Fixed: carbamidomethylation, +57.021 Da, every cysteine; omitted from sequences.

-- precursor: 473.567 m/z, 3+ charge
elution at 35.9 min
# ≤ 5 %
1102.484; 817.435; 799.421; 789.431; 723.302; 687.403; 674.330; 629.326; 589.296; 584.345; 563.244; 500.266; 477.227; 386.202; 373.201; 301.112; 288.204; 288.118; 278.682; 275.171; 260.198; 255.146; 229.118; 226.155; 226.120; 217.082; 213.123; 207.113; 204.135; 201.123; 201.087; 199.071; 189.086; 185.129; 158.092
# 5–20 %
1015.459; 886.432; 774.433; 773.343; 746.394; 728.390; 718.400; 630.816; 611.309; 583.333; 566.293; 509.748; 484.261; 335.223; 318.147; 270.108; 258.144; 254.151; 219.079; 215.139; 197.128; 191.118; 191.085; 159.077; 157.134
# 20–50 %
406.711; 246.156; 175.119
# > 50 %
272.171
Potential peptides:
* ASEISADRVEDAR (confidence 99%)
Elemental formula: C56H95N19O24 | Theoretical neutral mass: 1417.6797 Da | Cleavages seen: 8 of 12 | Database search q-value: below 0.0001 | From protein: 30S ribosomal protein S1 (rpsA, Q1LQG8) | Protein's organism: Cupriavidus metallidurans | Order not shown by the fragments: S5-D7, V9-D11
Peaks accounted for: 175.12 = y1, 246.16 = y2, 589.30 = y5, 373.20 = y6 2+, 509.75 = y9 2+, 566.29 = y10 2+, 630.82 = y11 2+, 674.33 = y12 2+, 159.08 = b2, 288.12 = b3, 158.09 = y1-NH3, 270.11 = b3-H2O

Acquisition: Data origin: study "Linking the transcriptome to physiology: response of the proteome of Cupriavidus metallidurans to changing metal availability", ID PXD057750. Material from Cupriavidus metallidurans CH34 was analysed. Experimental condition: medium: Tris-buffered mineral salt medium with sodium gluconate. Enzyme used for proteolysis: trypsin. The instrument was Orbitrap Exploris 480, and the fragmentation method was HCD.